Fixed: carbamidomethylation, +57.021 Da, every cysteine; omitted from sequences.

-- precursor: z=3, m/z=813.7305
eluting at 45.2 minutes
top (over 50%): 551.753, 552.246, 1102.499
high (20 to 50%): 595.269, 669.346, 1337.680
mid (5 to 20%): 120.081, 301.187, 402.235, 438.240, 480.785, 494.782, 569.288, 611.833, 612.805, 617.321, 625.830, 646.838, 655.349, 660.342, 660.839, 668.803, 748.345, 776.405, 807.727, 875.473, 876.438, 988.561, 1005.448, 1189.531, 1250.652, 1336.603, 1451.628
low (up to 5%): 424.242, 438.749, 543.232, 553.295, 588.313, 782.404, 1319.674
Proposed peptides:
  GPSLHVANVIDFSPEQCWTGPK	0.99
Modified residues: only the fixed ones
Formula: C109H163N29O33S
Calculated mass: 2438.1689 Da
Error: +0.3 ppm
Share of listed intensity explained: 80%
Backbone bonds with an ion: 11 of 21
Residues whose order the peaks leave open: G1-N8, E15-Q16, G20-K22
Fragment ions: 301.187 [y(3)], 402.235 [y(4)], 588.313 [y(5)], 748.345 [y(6)], 1005.448 [y(8)], 1102.499 [y(9)], 551.753 [y(9)++], 1189.531 [y(10)], 595.269 [y(10)++], 1336.603 [y(11)], 668.803 [y(11)++], 1451.628 [y(12)], 776.405 [b(8)], 875.473 [b(9)], 438.240 [b(9)++], 988.561 [b(10)], 494.782 [b(10)++], 1250.652 [b(12)], 625.830 [b(12)++], 1337.680 [b(13)], 669.346 [b(13)++], 617.321 [b(12)-NH3++], 1319.674 [b(13)-H2O], 660.342 [b(13)-H2O++], 660.839 [b(13)-NH3++], 807.727 [precursor-H2O+++], 120.081 [imm. F]

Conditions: Conditions of this sample: run type: standard. MS2 fragmentation method: HCD. Sample: chemically synthesised peptides.